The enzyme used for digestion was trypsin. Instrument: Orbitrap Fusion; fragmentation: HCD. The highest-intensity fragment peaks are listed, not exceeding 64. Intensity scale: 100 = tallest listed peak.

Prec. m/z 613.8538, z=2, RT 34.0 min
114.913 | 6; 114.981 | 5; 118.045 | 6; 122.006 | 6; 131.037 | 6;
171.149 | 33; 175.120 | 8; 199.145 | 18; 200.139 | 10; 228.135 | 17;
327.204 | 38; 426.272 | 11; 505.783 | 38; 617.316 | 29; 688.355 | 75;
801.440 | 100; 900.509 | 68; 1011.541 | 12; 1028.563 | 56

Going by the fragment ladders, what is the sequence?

Given a precursor m/z of 613.8538 and a charge of 2+, the neutral mass equals 1225.693 Da.

y ladder as read from the C-terminus, with water plus a proton (19.018) as the base:
y1 175.120: +156.102 = R
y? 617.316: +442.196 = an unassigned stretch
y? 688.355: +71.039 = A
y? 801.440: +113.085 = L/I
y? 900.509: +99.069 = V
y? 1028.563: +128.054 = Q
Mass difference, last y ion to MH+: 198.14 = maybe V + V

The b series is read from the N-terminus and starts from a proton (1.007):
b2 199.145: +198.138 = maybe V + V
b3 327.204: +128.059 = Q
b4 426.272: +99.068 = V

Partial sequence: [gap 198.138]QVLA[gap 442.196]R. Leu and Ile weigh the same, so both are written L.

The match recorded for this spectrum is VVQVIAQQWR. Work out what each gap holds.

The gap of 198.138 is VV, calculated 198.137.
The gap of 442.196 is QQW, calculated 442.196.
Peptide mass: 1225.693 Da (calculated).

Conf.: 0.99
Fragment matches:
171.149: a2
175.120: y1
199.145: b2
200.139: VQ-CO internal
228.135: VQ internal
327.204: b3
426.272: b4
617.316: y4
688.355: y5
801.440: y6
900.509: y7
1011.541: y8-NH3
1028.563: y8